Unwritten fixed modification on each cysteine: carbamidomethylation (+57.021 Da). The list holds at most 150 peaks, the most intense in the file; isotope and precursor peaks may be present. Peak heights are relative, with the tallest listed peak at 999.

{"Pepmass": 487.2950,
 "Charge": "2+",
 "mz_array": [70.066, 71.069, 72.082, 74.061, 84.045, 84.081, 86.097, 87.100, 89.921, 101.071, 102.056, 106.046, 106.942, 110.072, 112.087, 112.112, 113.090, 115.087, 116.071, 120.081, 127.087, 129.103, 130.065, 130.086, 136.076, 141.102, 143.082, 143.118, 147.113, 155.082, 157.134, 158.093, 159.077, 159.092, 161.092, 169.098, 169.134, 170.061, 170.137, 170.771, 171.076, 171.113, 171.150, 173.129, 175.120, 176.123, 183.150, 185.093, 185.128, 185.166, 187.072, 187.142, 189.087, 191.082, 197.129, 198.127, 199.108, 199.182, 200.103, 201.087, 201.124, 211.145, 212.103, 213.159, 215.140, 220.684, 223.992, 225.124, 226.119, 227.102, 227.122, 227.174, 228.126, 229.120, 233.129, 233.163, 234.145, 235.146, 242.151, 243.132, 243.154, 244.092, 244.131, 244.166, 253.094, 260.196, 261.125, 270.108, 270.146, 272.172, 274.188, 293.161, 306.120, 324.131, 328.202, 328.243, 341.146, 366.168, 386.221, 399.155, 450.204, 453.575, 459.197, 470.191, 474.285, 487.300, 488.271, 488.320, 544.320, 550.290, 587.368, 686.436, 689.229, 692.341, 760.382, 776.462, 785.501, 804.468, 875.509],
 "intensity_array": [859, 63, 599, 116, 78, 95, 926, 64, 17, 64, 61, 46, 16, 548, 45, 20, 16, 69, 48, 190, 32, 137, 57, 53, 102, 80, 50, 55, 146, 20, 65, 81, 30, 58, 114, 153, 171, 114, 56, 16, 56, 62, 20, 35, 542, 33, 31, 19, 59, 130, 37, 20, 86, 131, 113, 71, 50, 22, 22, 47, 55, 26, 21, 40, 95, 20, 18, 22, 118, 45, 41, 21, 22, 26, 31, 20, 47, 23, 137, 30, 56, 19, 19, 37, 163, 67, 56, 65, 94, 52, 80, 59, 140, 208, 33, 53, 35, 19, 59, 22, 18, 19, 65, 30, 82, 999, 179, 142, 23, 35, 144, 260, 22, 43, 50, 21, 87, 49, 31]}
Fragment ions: 175.120 -> y1 | 474.285 -> y3 | 587.368 -> y4 | 686.436 -> y5 | 785.501 -> y6 | 189.087 -> b2 | 158.093 -> y1-17 | 171.076 -> b2-18 | 270.146 -> b3-18 | 74.061 -> a1 | 161.092 -> a2 | 72.082 -> immonium V | 86.097 -> immonium L/I | 112.087 -> immonium R-17 | 159.092 -> immonium W | 87.100 -> immonium L/I isotope | 176.123 -> y1 isotope
Call: TSVVLWLR (confidence 98%)
Monoisotopic mass: 972.5757 Da
Precursor error: -0.2 ppm
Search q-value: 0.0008
Neutral mass: 972.575 Da

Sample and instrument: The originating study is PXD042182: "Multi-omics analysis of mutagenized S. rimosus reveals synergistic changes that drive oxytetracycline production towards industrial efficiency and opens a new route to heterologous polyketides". Sample organism: Streptomyces rimosus subsp. rimosus. Sample conditions: material: cells. Protein cleavage by trypsin. The instrument used was Q Exactive HF. Peaks come from MaxQuant's processed lists, in which most multiply charged fragments are given as 1+.